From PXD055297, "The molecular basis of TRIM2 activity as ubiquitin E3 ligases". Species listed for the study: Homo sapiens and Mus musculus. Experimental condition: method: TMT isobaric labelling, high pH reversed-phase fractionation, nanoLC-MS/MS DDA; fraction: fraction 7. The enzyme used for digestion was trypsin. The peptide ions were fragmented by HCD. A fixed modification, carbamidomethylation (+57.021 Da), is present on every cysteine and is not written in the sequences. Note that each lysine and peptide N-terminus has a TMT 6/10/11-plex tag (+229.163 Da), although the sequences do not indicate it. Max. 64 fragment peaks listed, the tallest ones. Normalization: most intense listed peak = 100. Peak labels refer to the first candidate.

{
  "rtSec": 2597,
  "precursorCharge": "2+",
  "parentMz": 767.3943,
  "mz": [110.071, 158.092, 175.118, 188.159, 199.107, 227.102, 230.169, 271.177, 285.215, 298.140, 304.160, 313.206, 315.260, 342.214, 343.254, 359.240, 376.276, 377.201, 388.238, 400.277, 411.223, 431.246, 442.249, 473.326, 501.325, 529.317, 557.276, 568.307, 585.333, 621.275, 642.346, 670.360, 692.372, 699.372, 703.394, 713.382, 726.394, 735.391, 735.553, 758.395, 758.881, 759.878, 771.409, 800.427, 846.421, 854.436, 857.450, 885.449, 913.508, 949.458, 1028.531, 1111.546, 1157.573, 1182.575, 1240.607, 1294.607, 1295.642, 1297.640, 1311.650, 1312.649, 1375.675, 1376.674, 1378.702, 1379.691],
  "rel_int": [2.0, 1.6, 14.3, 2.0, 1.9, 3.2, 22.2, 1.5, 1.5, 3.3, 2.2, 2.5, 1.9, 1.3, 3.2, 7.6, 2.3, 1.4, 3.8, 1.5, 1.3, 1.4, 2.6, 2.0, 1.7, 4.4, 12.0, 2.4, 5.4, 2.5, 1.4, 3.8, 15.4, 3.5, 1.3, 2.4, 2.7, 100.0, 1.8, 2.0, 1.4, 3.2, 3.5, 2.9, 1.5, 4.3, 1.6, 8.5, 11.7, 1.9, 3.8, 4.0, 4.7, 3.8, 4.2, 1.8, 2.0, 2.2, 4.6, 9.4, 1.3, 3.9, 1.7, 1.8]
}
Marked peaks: 175.118 is y1, 359.240 is y3, 585.333 is y5, 699.372 is y6, 800.427 is y7, 913.508 is y8, 1028.531 is y9, 1157.573 is y10, 377.201 is b1, 621.275 is b3, 949.458 is b6, 158.092 is y1-NH3, 271.177 is y2-NH3, 342.214 is y3-NH3, 568.307 is y5-NH3, 442.249 is b2-CH4SO, 557.276 is b3-CH4SO, 670.360 is b4-CH4SO, 771.409 is b5-CH4SO, 885.449 is b6-CH4SO, 1111.546 is b8-CH4SO, 1182.575 is b9-CH4SO, 735.391 is prec-CH4SO^2, 758.395 is prec-H2O^2, 758.881 is prec-NH3^2, 298.140 is internal-PEA, 411.223 is internal-PEAI, 230.169 is intact tag
Rank 1: M[Oxidation]EDLTNPEAIR - near certain, 99%
PTMs: oxidation on M1 | Formula: C61[13C]4H109N16[15N]O23S | Calculated monoisotopic mass: 1532.7707 Da | Precursor error: +2.1 ppm | Matched intensity: 69% | Protein: MKIAA0187 protein (Bms1, Q6ZQH0) | Protein positions: 264-274 | Organism: Mus musculus | Precursor neutral mass: 1532.774 Da | Order not shown by the fragments: P7-E8, A9-I10